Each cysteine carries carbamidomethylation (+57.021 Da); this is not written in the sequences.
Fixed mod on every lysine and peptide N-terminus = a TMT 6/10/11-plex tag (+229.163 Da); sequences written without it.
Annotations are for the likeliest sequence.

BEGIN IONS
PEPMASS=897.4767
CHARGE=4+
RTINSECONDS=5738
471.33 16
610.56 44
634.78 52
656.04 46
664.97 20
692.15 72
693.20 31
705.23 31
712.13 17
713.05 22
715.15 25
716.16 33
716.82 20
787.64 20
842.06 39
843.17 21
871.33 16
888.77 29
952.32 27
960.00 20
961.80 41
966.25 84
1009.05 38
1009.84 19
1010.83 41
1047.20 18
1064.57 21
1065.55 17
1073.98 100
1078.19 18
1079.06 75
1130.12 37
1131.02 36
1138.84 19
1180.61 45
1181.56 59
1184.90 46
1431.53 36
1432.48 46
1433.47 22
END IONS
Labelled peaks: 634.78 [y14^3] | 692.15 [b4] | 693.20 [b4+i] | 705.23 [y6] | 716.16 [y16^3 or y12^2] | 787.64 [y18^3] | 842.06 [y7 or y19^3] | 1009.05 [y15^2] | 1064.57 [b8 or y16-H2O^2] | 1073.98 [y16^2] | 1079.06 [b15^2] | 1130.12 [y17^2] | 1180.61 [y18^2] | 1184.90 [b17^2] | 1431.53 [y12]
Proposed peptide: VTFDPTSSYTLEDLKPDTLYHFQLAAR
Probability correct: 0.90
Other candidates: none
PTMs: only the fixed ones | Formula: C159[13C]8H254N36[15N]2O49 | Share of listed intensity explained: 48% | Bonds covered: 9 of 26 | From protein: Receptor-type tyrosine-protein phosphatase F (Ptprf, A2A8L5) | Protein's organism: Mus musculus | Precursor neutral mass: 3585.878 Da

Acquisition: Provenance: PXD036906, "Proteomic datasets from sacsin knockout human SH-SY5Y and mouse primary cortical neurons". Sample: Mus musculus. Enzyme: trypsin. The spectra were recorded with CID fragmentation. Fragment masses are of low resolution, good to about 0.5 m/z.